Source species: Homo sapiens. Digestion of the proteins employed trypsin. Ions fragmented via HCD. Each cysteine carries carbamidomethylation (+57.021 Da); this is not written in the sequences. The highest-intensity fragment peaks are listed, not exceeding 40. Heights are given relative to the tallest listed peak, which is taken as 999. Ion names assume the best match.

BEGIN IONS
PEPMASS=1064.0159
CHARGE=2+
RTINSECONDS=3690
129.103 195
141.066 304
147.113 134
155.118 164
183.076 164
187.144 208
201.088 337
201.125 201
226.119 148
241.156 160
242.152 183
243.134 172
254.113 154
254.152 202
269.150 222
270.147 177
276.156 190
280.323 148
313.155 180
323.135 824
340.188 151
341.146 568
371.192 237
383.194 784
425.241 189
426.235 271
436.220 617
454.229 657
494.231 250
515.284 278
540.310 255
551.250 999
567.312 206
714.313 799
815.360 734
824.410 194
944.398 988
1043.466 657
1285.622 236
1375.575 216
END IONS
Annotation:
147.113 → y1
276.156 → y2
494.231 → y4
551.250 → y5
714.313 → y6
815.360 → y7
944.398 → y8
1043.466 → y9
201.088 → b2
129.103 → y1-H2O
183.076 → b2-H2O
254.113 → b3-H2O
341.146 → b4-H2O
454.229 → b5-H2O
567.312 → b6-H2O
824.410 → b8-H2O
201.125 → SI internal
242.152 → LQ internal
243.134 → EL internal
371.192 → LQE internal
Best match: EAASILQELQ(+0.98)VETYGSMEK [possible, 60%]; or EAASILQ(+0.98)ELQVETYGSMEK [unlikely, 20%]; or EAASILQELQVETYGSMEK via the M+1 peak [unlikely, 20%]
Species: Homo sapiens
Precursor neutral mass: 2126.017 Da